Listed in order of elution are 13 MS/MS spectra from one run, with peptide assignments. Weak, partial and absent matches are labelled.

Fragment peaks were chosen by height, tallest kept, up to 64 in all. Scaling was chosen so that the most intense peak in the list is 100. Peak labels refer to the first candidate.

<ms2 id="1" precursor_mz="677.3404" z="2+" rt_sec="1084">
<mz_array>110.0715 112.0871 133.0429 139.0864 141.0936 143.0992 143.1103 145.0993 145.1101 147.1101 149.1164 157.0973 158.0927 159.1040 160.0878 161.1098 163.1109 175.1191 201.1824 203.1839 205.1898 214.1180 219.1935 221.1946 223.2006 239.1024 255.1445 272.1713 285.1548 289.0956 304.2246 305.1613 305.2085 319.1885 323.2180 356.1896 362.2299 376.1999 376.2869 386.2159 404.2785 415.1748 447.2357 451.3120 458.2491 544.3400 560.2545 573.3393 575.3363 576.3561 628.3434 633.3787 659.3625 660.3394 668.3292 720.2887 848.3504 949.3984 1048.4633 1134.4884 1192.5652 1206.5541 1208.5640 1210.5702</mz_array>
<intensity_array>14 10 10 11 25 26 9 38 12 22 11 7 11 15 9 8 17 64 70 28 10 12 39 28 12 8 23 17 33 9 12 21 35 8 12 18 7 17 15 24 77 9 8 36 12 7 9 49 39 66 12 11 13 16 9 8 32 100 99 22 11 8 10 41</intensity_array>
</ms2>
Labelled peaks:
  175.1191 y1
  272.1713 y2
  560.2545 y4
  720.2887 y5
  848.3504 y7
  949.3984 y8
  404.2785 b1
  633.3787 b4
  158.0927 y1-NH3
  255.1445 y2-NH3
  415.1748 y3-NH3
  544.3400 b3-H2O
  376.2869 a1
  668.3292 precursor-NH3++
  289.0956 internal GAC(+57.02)
  112.0871 R-NH3 immonium
  133.0429 C(cam) immonium
Likeliest peptide: (+304.21)-VTGAC(+57.02)QC(+57.02)PR isolated at M+1, 99%
Modified residues: an iTRAQ 8-plex tag on the N-terminus, carbamidomethylation on C5 and carbamidomethylation on C7
Formula: C47[13C]7H93N18[15N]O17S2

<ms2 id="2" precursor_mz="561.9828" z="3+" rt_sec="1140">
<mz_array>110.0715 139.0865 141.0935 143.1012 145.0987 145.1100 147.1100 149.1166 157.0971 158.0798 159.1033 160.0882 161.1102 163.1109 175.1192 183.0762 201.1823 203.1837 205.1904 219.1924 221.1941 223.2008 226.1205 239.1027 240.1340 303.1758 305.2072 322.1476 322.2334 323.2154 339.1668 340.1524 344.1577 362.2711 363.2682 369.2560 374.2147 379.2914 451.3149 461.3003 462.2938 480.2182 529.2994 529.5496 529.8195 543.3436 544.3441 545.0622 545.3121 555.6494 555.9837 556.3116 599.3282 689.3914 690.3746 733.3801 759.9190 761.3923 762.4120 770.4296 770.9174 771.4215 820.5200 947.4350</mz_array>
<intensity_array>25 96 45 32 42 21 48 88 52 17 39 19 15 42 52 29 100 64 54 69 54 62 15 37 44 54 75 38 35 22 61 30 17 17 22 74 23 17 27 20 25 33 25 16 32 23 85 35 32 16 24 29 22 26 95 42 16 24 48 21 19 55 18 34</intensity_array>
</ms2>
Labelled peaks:
  175.1192 y1
  303.1758 y3
  374.2147 y4
  947.4350 y9
  369.2560 b1++
  462.2938 b3++
  599.3282 b5++
  555.9837 precursor-H2O+++
  556.3116 precursor-NH3+++
Likeliest peptide: (+304.21)-K(+304.21)GENC(+57.02)IAAGR, 70%

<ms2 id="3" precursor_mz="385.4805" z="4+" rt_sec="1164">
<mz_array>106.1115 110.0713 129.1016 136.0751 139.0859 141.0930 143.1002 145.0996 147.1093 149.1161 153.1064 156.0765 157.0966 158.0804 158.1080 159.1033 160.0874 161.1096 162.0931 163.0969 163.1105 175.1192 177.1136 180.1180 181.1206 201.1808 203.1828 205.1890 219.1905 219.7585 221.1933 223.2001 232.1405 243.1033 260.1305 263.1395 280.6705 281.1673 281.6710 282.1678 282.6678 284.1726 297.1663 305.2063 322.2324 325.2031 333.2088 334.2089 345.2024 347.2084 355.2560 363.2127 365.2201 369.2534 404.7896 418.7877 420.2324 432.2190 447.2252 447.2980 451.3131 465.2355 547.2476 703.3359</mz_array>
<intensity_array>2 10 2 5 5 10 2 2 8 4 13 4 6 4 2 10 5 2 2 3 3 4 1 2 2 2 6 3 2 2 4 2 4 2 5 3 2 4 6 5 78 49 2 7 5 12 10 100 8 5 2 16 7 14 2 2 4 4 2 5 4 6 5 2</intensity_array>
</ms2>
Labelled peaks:
  175.1192 y1
  232.1405 y2
  432.2190 y4
  547.2476 y5
  703.3359 y7
  369.2534 b1++
  418.7877 b2++
  447.2980 b3++
Likeliest peptide: (+304.21)-K(+304.21)VGVDAEGR, 70%

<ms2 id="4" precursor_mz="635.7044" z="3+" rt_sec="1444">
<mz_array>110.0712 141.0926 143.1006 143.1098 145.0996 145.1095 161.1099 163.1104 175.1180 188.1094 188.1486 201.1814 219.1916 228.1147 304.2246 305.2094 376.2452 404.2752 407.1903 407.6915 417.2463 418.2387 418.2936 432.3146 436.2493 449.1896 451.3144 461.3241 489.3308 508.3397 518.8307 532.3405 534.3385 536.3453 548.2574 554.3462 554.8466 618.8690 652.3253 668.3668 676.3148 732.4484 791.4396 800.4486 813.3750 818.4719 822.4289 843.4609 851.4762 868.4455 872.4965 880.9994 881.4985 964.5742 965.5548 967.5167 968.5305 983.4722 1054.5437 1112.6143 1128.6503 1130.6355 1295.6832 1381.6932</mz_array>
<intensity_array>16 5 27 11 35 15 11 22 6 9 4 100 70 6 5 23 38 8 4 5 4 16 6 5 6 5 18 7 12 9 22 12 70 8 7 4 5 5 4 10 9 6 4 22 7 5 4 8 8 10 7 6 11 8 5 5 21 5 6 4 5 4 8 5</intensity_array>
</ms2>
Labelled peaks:
  451.3144 y1
  508.3397 y2
  668.3668 y3
  868.4455 y5
  983.4722 y6
  376.2452 b1
  489.3308 b2
  461.3241 b3++
  518.8307 b4++
  554.3462 b5++
  618.8690 b6++
  305.2094 tag ion
  554.8466 b5++ isotope
Likeliest peptide: (+304.21)-AIK(+304.21)DAEC(+57.02)GK(+304.21) isolated at M+1, 99%
Modified residues: an iTRAQ 8-plex tag on the N-terminus, an iTRAQ 8-plex tag on K3, carbamidomethylation on C7 and an iTRAQ 8-plex tag on K9
Formula: C61[13C]21H142N21[15N]3O24S

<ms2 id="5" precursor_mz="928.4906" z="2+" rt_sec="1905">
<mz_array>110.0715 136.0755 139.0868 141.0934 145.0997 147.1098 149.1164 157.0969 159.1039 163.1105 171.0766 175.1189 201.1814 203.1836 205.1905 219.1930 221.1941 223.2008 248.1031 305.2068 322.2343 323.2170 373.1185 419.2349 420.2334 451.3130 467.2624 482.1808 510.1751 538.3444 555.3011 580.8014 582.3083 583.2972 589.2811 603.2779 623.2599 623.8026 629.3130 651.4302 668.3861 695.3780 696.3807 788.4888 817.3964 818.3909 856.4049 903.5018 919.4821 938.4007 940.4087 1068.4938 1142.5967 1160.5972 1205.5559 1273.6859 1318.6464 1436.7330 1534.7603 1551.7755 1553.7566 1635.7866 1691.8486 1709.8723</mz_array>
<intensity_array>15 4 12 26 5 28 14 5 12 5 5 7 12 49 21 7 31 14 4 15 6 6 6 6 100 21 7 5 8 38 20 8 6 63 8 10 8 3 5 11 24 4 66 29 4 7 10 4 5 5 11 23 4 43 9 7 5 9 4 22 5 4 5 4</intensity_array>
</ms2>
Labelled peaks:
  451.3130 y1
  538.3444 y2
  651.4302 y3
  788.4888 y4
  903.5018 y5
  1160.5972 y7
  580.8014 y7++
  1273.6859 y8
  1436.7330 y9
  420.2334 b1
  583.2972 b2
  696.3807 b3
  1068.4938 b6
  1205.5559 b7
  603.2779 b7++
  1318.6464 b8
  1142.5967 y7-H2O
  555.3011 a2
  668.3861 a3
  919.4821 precursor-H2O++
  510.1751 internal PC(+57.02)DH
  623.2599 internal PC(+57.02)DHI
  110.0715 H immonium
  136.0755 Y immonium
Likeliest peptide: (+304.21)-DYLPC(+57.02)DHISK(+304.21), 99%
Modified residues: an iTRAQ 8-plex tag on the N-terminus, carbamidomethylation on C5 and an iTRAQ 8-plex tag on K10
Formula: C68[13C]14H130N20[15N]2O24S

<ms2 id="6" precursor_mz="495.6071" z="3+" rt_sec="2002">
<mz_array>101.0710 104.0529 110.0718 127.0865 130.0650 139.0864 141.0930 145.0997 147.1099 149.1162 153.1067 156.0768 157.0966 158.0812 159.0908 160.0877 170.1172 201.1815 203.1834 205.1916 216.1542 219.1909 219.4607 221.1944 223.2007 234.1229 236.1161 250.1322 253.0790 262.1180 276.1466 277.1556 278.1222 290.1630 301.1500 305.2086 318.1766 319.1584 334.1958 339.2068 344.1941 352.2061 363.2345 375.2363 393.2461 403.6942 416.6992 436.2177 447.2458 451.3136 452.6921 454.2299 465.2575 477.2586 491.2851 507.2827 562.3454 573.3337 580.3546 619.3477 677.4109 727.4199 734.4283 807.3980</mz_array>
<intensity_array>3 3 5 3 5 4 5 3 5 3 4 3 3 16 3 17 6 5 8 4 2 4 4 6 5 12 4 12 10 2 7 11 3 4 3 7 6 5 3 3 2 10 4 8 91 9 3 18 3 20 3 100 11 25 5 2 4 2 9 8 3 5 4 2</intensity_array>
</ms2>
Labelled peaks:
  451.3136 y1
  580.3546 y2
  677.4109 y3
  339.2068 y3++
  734.4283 y4
  491.2851 b1
  619.3477 b2
  807.3980 b4
  562.3454 y2-H2O
  101.0710 Q immonium
  104.0529 M immonium
  159.0908 W immonium
  305.2086 tag ion
Likeliest peptide: (+304.21)-WQMGPEK(+304.21) isolated at M+1, 90%
Modified residues: an iTRAQ 8-plex tag on the N-terminus and an iTRAQ 8-plex tag on K7
Formula: C53[13C]14H106N16[15N]2O17S

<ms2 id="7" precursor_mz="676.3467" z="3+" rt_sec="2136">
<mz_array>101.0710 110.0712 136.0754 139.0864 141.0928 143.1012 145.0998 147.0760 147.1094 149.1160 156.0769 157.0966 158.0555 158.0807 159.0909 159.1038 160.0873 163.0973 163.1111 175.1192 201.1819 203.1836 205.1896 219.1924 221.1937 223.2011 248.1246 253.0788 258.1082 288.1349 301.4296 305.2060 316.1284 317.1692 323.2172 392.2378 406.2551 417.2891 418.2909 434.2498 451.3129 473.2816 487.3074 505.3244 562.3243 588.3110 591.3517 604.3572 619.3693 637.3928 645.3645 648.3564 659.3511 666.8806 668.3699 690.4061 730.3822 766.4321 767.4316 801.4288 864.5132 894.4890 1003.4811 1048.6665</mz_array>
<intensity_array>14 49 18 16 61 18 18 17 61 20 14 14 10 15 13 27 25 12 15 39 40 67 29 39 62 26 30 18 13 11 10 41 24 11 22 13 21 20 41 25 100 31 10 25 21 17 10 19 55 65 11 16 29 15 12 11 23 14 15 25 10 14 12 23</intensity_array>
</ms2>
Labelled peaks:
  175.1192 y1
  473.2816 y4
  588.3110 y5
  659.3511 y6
  730.3822 y7
  801.4288 y8
  1003.4811 y10
  406.2551 b1
  505.3244 b2
  619.3693 b3
  766.4321 b4
  894.4890 b5
  101.0710 Q immonium
  767.4316 b4 isotope
Likeliest peptide: (+304.21)-TVNFQESDAAADAINR isolated at M+1, 99%
Modified residues: an iTRAQ 8-plex tag on the N-terminus
Formula: C78[13C]7H136N25[15N]O31

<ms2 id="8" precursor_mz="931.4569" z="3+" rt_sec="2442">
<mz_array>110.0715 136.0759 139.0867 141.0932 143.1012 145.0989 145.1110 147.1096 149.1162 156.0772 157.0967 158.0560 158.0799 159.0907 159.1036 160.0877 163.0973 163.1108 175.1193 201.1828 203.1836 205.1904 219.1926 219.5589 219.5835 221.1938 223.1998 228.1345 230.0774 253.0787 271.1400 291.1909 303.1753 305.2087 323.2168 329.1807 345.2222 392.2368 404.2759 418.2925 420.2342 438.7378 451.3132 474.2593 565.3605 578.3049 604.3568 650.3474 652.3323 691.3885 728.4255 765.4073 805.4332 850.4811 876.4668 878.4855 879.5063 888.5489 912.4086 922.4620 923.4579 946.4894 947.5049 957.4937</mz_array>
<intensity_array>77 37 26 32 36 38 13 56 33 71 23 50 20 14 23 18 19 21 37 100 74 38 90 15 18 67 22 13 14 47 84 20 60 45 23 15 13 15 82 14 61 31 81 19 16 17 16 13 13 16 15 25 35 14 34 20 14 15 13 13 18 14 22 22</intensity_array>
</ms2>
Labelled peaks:
  451.3132 y1
  565.3605 y2
  728.4255 y3
  420.2342 b1
  578.3049 b3
  691.3885 b4
  805.4332 b5
  876.4668 b6
  947.5049 b7
  392.2368 a1
  136.0759 Y immonium
  305.2087 tag ion
Likeliest peptide: (+304.21)-DSALNAASDASTDFYNNYNK(+304.21) isolated at M+3, 45%; alternatively (+304.21)-DSALNAASDASTDFYNN(+0.98)YNK(+304.21) isolated at M+2, 25%; alternatively (+304.21)-DSALNAASDASTDFYN(+0.98)NYNK(+304.21) isolated at M+2, 20%

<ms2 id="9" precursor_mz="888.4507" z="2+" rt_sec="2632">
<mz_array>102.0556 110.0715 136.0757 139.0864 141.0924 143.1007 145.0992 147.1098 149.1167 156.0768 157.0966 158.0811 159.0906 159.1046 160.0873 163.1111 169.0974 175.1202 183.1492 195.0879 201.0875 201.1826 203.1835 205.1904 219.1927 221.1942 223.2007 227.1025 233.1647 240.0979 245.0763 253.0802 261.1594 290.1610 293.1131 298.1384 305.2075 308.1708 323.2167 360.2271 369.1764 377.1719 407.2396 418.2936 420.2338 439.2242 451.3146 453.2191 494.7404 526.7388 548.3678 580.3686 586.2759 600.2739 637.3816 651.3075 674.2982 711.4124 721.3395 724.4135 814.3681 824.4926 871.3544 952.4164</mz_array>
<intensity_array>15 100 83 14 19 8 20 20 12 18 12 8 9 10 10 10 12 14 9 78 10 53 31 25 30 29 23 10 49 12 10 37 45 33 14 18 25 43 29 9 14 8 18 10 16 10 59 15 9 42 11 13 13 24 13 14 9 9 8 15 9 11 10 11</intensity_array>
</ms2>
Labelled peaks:
  451.3146 y1
  580.3686 y2
  711.4124 y3
  824.4926 y4
  195.0879 b2
  308.1708 b3
  407.2396 b4
  651.3075 b6
  952.4164 b8
  290.1610 b3-H2O
  102.0556 E immonium
  110.0715 H immonium
  159.0906 W immonium
Likeliest peptide: HGIVEDWDLMEK(+304.21), 99%
Modified residues: an iTRAQ 8-plex tag on K12
Formula: C72[13C]7H122N19[15N]O24S

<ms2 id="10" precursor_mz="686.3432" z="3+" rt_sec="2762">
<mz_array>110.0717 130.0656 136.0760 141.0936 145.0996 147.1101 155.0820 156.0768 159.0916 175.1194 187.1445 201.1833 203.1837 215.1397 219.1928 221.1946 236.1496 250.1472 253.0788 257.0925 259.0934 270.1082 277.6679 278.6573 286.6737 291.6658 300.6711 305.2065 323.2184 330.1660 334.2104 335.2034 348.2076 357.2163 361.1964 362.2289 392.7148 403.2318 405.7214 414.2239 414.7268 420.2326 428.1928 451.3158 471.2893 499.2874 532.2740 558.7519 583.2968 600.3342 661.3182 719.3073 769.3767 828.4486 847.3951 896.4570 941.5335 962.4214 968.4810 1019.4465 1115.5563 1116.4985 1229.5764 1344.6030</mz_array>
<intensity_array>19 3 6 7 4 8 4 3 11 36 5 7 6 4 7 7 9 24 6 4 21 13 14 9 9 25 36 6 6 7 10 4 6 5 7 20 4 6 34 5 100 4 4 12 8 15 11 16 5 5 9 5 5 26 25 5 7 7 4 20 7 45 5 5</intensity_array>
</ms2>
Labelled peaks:
  175.1194 y1
  403.2318 y3
  532.2740 y4
  661.3182 y5
  847.3951 y6
  962.4214 y7
  1019.4465 y8
  1116.4985 y9
  558.7519 y9++
  1229.5764 y10
  1344.6030 y11
  362.2289 b1
  499.2874 b2
  250.1472 b2++
  600.3342 b3
  300.6711 b3++
  357.2163 b4++
  828.4486 b5
  414.7268 b5++
  941.5335 b6
  291.6658 b3-H2O++
  348.2076 b4-H2O++
  405.7214 b5-H2O++
  471.2893 a2
  155.0820 internal PG
  187.1445 internal TL-CO
  215.1397 internal TL
  259.0934 internal EE
  270.1082 internal PGD
  330.1660 internal TLD
  110.0717 H immonium
  159.0916 W immonium
Likeliest peptide: (+304.21)-GHTLDLPGDWEELDR, 99%
Modified residues: an iTRAQ 8-plex tag on the N-terminus
Formula: C83[13C]7H137N24[15N]O30

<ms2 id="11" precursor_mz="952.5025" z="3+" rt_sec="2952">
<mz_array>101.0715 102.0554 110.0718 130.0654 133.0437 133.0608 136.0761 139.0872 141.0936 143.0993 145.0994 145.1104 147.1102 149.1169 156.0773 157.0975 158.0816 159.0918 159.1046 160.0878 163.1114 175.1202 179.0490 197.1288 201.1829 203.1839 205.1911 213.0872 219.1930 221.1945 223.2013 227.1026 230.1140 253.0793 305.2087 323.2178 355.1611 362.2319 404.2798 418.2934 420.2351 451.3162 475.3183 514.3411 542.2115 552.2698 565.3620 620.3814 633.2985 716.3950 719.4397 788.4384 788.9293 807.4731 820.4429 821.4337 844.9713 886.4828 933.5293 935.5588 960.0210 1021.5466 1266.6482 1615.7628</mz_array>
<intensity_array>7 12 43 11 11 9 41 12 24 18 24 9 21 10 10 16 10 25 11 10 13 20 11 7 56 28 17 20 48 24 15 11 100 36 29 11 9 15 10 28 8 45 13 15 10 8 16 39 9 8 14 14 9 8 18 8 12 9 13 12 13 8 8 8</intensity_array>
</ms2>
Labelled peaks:
  451.3162 y1
  514.3411 y4++
  620.3814 y6++
  362.2319 b1
  475.3183 b2
  820.4429 b5
  933.5293 b6
  1266.6482 b9
  1615.7628 b12
  102.0554 E immonium
Likeliest peptide: (+304.21)-GITEDIFGEFSDPDSGK(+304.21)K(+304.21) isolated at M+1, 75%

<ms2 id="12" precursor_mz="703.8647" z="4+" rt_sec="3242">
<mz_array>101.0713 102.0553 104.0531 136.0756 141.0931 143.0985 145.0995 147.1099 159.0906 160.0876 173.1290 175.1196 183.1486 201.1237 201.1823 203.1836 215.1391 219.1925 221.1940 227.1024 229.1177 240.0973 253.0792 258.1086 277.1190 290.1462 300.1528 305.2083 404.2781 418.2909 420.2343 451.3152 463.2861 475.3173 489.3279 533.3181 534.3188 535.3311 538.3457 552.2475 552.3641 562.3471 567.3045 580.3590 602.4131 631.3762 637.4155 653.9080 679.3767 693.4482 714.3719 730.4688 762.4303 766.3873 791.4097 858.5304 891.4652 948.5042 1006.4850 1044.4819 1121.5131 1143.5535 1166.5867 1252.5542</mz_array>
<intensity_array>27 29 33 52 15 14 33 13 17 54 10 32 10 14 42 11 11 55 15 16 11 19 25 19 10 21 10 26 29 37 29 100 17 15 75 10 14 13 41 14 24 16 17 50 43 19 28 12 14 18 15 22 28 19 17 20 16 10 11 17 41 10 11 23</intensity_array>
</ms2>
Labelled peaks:
  451.3152 y1
  538.3457 y2
  637.4155 y3
  420.2343 b1
  567.3045 b2
  714.3719 b3
  1044.4819 b6
  1143.5535 b7
  101.0713 Q immonium
  102.0553 E immonium
  305.2083 tag ion
Likeliest peptide: (+304.21)-DFFTNN(+0.98)VLEQEDFATVVSK(+304.21), 45%; alternatively (+304.21)-DFFTN(+0.98)NVLEQEDFATVVSK(+304.21), 45%

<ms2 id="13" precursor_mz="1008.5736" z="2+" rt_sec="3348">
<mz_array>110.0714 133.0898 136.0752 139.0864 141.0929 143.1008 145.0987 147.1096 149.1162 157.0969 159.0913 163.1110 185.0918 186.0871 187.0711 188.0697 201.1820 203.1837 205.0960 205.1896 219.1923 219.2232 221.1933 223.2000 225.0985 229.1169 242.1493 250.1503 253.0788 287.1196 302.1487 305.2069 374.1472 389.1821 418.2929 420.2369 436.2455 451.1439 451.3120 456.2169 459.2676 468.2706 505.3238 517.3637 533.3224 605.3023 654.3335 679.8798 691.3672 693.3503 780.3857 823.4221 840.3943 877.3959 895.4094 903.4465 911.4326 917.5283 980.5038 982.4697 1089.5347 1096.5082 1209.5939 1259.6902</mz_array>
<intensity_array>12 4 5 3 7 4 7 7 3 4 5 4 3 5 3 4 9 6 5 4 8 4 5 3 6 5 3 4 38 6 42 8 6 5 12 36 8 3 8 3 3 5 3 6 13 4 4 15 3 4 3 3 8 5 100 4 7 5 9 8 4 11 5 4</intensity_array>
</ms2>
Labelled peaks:
  418.2929 b1
  517.3637 b2
  917.5283 b6
  1259.6902 b9
  186.0871 y2-H2O
  187.0711 y2-NH3
Likeliest peptide: (+304.21)-IVTANNLDNVVEIIQG, 50%

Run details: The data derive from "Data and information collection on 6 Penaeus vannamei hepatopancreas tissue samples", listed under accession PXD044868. The sample was prepared from Penaeus vannamei. Recorded for this sample: material: hepatopancreas; treatment: white spot syndrome virus infection; time: 12 h post infection. Digestion protease: trypsin. Mass spectrometer: Q Exactive HF.